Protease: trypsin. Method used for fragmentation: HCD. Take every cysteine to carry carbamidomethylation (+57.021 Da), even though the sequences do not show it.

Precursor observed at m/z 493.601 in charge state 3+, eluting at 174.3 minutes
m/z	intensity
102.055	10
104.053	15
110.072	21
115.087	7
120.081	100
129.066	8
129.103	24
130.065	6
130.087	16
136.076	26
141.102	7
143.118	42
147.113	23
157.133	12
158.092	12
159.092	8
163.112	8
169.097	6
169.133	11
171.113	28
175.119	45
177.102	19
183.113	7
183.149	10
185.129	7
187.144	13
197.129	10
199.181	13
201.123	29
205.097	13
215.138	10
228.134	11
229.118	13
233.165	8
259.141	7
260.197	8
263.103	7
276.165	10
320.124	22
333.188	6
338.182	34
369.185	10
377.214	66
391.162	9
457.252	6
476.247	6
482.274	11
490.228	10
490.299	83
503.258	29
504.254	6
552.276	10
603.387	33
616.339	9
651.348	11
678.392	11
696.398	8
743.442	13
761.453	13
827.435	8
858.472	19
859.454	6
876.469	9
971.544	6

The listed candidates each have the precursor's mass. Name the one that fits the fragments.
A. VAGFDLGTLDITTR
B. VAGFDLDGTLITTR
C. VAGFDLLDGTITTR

Option B, VAGFDLDGTLITTR.

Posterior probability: 99%
Explained peaks: y1 (175.119), y2 (276.165), y3 (377.214), y4 (490.299), y5 (603.387), y7 (761.453), y8 (876.469), b2 (171.113), b3 (228.134), b5 (490.228), y1-NH3 (158.092), y2-NH3 (259.141), y7-H2O (743.442), y8-H2O (858.472), y8-NH3 (859.454), y9-H2O (971.544), a2 (143.118), int(AG) (129.066), int(GF-CO) (177.102), int(TL-CO) (187.144), int(TL-H2O) (197.129), int(DL-CO) (201.123), int(GF) (205.097), int(TL) (215.138), int(DL) (229.118), int(FD) (263.103), int(GFD) (320.124), int(AGFD) (391.162), imm F (120.081)